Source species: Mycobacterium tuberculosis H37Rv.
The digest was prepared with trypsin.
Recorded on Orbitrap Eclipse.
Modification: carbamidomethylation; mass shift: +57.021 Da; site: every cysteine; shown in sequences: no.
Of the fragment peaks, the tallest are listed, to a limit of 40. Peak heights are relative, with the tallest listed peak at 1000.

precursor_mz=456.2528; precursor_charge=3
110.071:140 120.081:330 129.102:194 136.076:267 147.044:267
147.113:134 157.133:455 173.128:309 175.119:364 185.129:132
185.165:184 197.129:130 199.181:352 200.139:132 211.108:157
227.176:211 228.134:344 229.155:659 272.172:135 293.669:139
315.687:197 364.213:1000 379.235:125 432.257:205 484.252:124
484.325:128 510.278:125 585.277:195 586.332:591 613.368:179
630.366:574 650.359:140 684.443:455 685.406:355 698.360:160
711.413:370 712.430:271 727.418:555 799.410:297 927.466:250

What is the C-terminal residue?
R = arginine.

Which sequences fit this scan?
VQIVQTLEHSGR, 99%

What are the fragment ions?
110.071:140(imm(H)) 120.081:330(none) 129.102:194(none) 136.076:267(none) 147.044:267(none)
147.113:134(none) 157.133:455(none) 173.128:309(none) 175.119:364(y1) 185.129:132(none)
185.165:184(none) 197.129:130(none) 199.181:352(none) 200.139:132(a2) 211.108:157(b2-NH3)
227.176:211(none) 228.134:344(b2) 229.155:659(none) 272.172:135(none) 293.669:139(none)
315.687:197(none) 364.213:1000(none) 379.235:125(none) 432.257:205(none) 484.252:124(none)
484.325:128(none) 510.278:125(none) 585.277:195(y5) 586.332:591(none) 613.368:179(none)
630.366:574(none) 650.359:140(none) 684.443:455(none) 685.406:355(none) 698.360:160(y6)
711.413:370(none) 712.430:271(none) 727.418:555(none) 799.410:297(y7) 927.466:250(y8)

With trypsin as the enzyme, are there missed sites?
No, none.